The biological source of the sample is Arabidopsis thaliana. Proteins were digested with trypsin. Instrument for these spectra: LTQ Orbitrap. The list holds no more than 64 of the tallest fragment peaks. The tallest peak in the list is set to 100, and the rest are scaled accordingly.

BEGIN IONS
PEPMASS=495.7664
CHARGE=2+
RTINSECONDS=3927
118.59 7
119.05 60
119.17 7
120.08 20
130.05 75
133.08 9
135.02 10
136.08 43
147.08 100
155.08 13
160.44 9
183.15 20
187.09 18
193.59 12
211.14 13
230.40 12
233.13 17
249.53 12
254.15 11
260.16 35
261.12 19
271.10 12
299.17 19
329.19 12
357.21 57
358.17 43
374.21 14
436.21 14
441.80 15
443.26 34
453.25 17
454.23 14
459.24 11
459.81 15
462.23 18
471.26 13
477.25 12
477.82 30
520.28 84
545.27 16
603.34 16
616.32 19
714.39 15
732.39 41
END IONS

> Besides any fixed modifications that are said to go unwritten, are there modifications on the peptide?
Negative.

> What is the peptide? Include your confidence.
1. ATQGIYPLQ	confident

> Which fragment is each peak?
130.05 -> y1-NH3; 136.08 -> imm(Y); 147.08 -> y1; 155.08 -> b2-H2O; 183.15 -> int. PL-CO; 211.14 -> int. PL; 233.13 -> int. YP-CO; 260.16 -> y2; 261.12 -> int. YP; 299.17 -> int. QGI; 357.21 -> y3; 358.17 -> b4; 374.21 -> int. IYP; 443.26 -> a5; 453.25 -> b5-H2O; 454.23 -> b5-NH3; 462.23 -> int. QGIY; 471.26 -> b5; 520.28 -> y4

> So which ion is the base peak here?
m/z 147.08 is due to y1, that is, the last residue (Q), charge 1+.

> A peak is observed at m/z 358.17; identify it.
That's b4 at m/z 358.17, in other words the first 4 residues (ATQG), charge 1+.